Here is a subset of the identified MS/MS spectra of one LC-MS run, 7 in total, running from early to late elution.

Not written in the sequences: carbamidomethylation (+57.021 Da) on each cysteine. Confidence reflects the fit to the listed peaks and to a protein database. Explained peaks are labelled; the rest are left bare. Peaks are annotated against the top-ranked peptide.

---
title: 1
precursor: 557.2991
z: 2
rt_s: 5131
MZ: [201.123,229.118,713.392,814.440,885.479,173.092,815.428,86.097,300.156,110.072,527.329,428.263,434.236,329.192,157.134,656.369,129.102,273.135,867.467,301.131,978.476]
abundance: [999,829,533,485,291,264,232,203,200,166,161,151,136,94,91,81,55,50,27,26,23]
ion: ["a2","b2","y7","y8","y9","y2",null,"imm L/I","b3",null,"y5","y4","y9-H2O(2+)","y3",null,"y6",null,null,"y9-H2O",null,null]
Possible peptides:
#1 DLATGEVVRPG (0.99)
Matched intensity: 87%; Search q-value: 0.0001; From protein: Threonylcarbamoyl-AMP synthase (tsaC, Q88RQ9); Residues whose order the peaks leave open: D1-L2, P10-G11

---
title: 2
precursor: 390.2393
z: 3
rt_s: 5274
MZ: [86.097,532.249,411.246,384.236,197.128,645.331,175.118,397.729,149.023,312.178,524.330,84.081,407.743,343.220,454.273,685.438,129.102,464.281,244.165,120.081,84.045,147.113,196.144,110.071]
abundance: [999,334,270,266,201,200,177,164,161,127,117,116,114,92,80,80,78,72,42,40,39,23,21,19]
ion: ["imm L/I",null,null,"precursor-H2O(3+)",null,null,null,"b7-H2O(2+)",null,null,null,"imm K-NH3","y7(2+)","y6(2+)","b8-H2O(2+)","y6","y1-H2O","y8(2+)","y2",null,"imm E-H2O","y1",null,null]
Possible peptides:
#1 QLIEATRLPK (0.99)
Matched intensity: 56%; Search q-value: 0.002; From protein: Nucleoprotein/polynucleotide-associated enzyme (PP_1658, Q88MB6); Residues whose order the peaks leave open: Q1-L2, A5-L8

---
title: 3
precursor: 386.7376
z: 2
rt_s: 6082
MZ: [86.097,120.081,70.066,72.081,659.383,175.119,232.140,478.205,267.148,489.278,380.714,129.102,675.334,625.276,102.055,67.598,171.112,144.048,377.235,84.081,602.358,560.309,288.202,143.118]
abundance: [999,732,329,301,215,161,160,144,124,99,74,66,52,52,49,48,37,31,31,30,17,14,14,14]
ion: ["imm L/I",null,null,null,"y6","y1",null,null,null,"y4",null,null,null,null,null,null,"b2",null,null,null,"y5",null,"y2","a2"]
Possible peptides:
#1 LGLNSLR (0.98)
Matched intensity: 41%; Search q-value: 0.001; From protein: DNA-binding transcriptional dual regulator (NO) (norR, Q88PP1); Residues whose order the peaks leave open: N4-S5

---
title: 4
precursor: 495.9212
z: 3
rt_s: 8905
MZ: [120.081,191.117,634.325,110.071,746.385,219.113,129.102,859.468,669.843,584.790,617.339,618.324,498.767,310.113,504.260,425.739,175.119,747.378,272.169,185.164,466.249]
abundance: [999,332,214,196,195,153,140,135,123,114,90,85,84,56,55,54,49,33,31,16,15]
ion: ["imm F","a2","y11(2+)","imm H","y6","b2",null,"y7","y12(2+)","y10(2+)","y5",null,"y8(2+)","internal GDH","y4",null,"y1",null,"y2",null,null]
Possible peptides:
#1 FAVGDHLELMTPR (0.99)
Matched intensity: 89%; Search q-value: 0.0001; From protein: Peptidase (yegQ, Q88KT3); Residues whose order the peaks leave open: G4-D5, M10-T11

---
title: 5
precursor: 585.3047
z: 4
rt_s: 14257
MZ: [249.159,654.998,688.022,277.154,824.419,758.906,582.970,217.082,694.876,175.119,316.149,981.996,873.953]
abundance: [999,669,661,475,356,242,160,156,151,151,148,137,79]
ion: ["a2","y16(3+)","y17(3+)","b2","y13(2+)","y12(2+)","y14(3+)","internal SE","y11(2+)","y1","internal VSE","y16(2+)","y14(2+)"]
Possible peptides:
#1 YLVSEVMQSMEQRLEALRR (0.90)
Matched intensity: 100%; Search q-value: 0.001; From protein: Probable malate:quinone oxidoreductase 1 (mqo1, Q88PU7); Residues whose order the peaks leave open: Y1-L2, S4-E5, S9-R18

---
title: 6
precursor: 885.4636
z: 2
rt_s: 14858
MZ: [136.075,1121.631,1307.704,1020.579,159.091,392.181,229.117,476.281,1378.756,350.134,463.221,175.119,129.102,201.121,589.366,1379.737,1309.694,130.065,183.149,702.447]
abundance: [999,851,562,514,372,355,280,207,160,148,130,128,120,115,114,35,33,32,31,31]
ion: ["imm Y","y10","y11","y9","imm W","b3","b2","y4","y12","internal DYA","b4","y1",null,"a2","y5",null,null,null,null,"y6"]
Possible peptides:
#1 IDYAWTGNFLLTLSR (0.99)
Matched intensity: 95%; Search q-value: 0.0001; From protein: Gamma-glutamylputrescine oxidase (puuB, Q88K44); Residues whose order the peaks leave open: I1-D2, G7-F9, T12-S14

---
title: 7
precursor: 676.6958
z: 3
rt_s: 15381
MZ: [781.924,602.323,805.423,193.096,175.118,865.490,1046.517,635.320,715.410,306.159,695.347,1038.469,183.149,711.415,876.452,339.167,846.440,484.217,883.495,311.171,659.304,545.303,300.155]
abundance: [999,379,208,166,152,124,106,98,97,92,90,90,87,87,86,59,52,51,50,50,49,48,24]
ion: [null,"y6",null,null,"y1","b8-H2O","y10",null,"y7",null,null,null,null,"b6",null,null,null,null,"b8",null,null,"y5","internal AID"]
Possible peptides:
#1 DLRQVVATVDTDLGAAIDR (0.90)
Matched intensity: 33%; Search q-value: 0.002; From protein: CBS domain protein (PP_0354, Q88QY0); Residues whose order the peaks leave open: D1-V6, A7-T8, D10-D12, A15-D18

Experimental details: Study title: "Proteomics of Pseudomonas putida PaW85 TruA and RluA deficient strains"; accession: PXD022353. Sample from Pseudomonas putida KT2440. Sample conditions: strain: PaW85 (KT2440 isogenic); material: whole cells; genotype: truA deletion; medium: M9 glucose + casamino acids; time: mid-log phase. Enzymatic digestion was performed using trypsin. Spectra from LTQ Orbitrap XL.